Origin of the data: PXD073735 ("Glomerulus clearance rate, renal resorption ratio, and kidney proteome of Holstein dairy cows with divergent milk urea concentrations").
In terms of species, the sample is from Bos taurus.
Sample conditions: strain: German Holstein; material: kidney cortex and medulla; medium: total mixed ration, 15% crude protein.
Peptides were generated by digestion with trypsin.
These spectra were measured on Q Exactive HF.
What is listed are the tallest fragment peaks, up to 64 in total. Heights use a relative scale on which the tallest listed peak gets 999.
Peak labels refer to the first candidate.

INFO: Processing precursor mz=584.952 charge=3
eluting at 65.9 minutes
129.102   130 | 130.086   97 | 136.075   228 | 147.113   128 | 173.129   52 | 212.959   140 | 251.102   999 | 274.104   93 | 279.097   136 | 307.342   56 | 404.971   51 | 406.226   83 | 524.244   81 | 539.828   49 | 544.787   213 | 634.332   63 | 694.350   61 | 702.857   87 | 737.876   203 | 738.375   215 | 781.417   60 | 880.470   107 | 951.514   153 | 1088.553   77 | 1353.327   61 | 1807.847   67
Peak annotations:
- 147.113: y1+
- 406.226: y4+
- 634.332: y6+
- 781.417: y7+
- 880.470: y8+
- 951.514: y9+
- 1088.553: y10+
- 544.787: y10++
- 737.876: y14++
- 279.097: b2+
- 129.102: y1-H2O+
- 130.086: y1-NH3+
- 251.102: a2+
- 274.104: ADS internal
- 136.075: Imm-Y
- 738.375: y14++ isotope
Possible peptides:
1. DYADSIHAVFVETSAK, very strong
Explained intensity: 81% | Bonds covered: 8 of 15 | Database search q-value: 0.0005 | Protein match: RAB22A, member RAS onco family (RAB22A, F1MHP4) | Position in protein: 135-150 | Species: Bos taurus | Measured neutral mass: 1751.834 Da | Residues whose order the peaks leave open: D1-Y2, A3-I6, V11-E12, T13-A15